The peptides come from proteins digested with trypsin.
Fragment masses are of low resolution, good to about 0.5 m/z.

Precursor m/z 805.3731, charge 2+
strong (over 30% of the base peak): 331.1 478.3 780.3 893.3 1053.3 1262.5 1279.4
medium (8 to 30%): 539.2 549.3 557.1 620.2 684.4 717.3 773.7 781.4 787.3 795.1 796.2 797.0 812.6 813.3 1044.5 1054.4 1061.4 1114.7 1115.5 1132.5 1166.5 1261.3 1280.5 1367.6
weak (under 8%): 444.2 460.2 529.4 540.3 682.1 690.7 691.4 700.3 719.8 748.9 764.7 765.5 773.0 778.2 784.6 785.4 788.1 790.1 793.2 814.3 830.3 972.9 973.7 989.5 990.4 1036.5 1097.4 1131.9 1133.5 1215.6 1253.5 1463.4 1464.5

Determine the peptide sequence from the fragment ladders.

Precursor (2+) at m/z 805.3731: neutral mass 1608.732 Da.

y-ion series, C-terminus onward, starting at 19.018 (water plus a proton):
y? 331.1: +312.1 = perhaps R + R
y? 478.3: +147.2 = perhaps F, or M(+15.99)
y? 549.3: +71.0 = A
y? 620.2: +70.9 = A
y? 780.3: +160.1 = C(+57.02)
y? 893.3: +113.0 = L/I
y? 1053.3: +160.0 = C(+57.02)
y? 1166.5: +113.2 = L/I
y? 1253.5: +87.0 = S
y? 1367.6: +114.1 = N
Taking the last y ion from MH+ leaves 242.1 = a gap, perhaps E + L/I, or K/Q + N

b series read N-terminus first; origin at a proton (1.007):
b? 444.2: +443.2 = a gap that this step does not resolve
b? 557.1: +112.9 = L/I
b? 717.3: +160.2 = C(+57.02)
b? 830.3: +113.0 = L/I
b? 1061.4: +231.1 = a gap, perhaps A + C(+57.02)
b? 1132.5: +71.1 = A
b? 1279.4: +146.9 = perhaps F, or M(+15.99)
b? 1463.4: +184.0 = a gap, perhaps A + L/I, or P + S
How far from the last b ion to MH+ minus water? 128.3 = K/Q

From these steps alone: [gap 242.1]NSLC[Carbamidomethyl]LC[Carbamidomethyl]AA[gap 146.9][gap 184.0](K/Q). L stands for leucine or isoleucine, which have the same mass.

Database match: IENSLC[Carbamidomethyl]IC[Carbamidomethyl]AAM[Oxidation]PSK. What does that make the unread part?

242.1 Da is IE, whose residues add up to 242.127.
146.9 Da is M[Oxidation], whose residues add up to 147.035.
184.0 Da is PS, whose residues add up to 184.085.
Total: 1608.731 Da calculated, 1608.732 Da from the precursor.

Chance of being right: 99%
Assignments:
* 331.1 = y3
* 478.3 = y4
* 549.3 = y5
* 620.2 = y6
* 780.3 = y7
* 893.3 = y8
* 1053.3 = y9
* 1166.5 = y10
* 1253.5 = y11
* 1367.6 = y12
* 684.4 = y12^2+
* 748.9 = y13^2+
* 444.2 = b4
* 557.1 = b5
* 717.3 = b6
* 830.3 = b7
* 1061.4 = b9
* 1132.5 = b10
* 1279.4 = b11
* 1463.4 = b13
* 460.2 = y4-H2O
* 1036.5 = y9-NH3
* 539.2 = b5-H2O
* 700.3 = b6-NH3
* 813.3 = b7-NH3
* 1044.5 = b9-NH3
* 1115.5 = b10-NH3
* 1261.3 = b11-H2O
* 1262.5 = b11-NH3
* 529.4 = a5
* 796.2 = p-H2O^2+
* 781.4 = y7 iso1
* 814.3 = b7-NH3 iso1
* 1054.4 = y9 iso1
* 1133.5 = b10 iso1
* 1280.5 = b11 iso1
* 1464.5 = b13 iso1